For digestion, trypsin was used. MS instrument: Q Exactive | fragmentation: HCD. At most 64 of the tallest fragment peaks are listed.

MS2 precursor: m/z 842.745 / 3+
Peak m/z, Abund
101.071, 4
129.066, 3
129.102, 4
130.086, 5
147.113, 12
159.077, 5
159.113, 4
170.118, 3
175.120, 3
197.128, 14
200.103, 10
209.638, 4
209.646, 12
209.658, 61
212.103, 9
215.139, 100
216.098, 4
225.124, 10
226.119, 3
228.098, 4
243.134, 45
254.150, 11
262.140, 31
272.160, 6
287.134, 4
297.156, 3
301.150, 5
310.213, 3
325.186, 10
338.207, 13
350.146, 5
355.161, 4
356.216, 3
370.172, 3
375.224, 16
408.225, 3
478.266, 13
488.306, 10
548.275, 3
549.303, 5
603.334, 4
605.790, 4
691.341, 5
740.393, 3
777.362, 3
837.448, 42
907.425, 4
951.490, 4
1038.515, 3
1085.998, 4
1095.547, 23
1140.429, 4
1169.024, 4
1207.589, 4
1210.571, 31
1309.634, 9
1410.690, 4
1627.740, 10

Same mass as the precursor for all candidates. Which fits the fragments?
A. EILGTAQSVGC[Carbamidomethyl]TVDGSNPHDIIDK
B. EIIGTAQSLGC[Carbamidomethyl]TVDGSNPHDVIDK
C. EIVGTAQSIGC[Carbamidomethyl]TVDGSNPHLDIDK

Choice A (EILGTAQSVGC[Carbamidomethyl]TVDGSNPHDIIDK). b and y ions with a match: 20 for A, 7 for B and 16 for C.

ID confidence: very high
Fragment assignments: 101.071 = imm(Q); 129.102 = y1-H2O; 130.086 = y1-NH3; 147.113 = y1; 159.077 = internal GT; 200.103 = internal AQ; 212.103 = internal NP; 215.139 = a2; 216.098 = internal QS; 225.124 = b2-H2O; 243.134 = b2; 254.150 = internal LGT-H2O; 262.140 = y2; 272.160 = internal LGT; 287.134 = internal AQS; 301.150 = internal TAQ; 338.207 = b3-H2O; 350.146 = internal PHD; 356.216 = b3; 375.224 = y3; 488.306 = y4; 548.275 = y10(2+); 603.334 = y5; 605.790 = y11(2+); 691.341 = internal PHDIID; 740.393 = y6; 837.448 = y7; 907.425 = y17(2+); 951.490 = y8; 1038.515 = y9; 1085.998 = y21(2+); 1095.547 = y10; 1210.571 = y11; 1309.634 = y12; 1410.690 = y13; 1627.740 = y15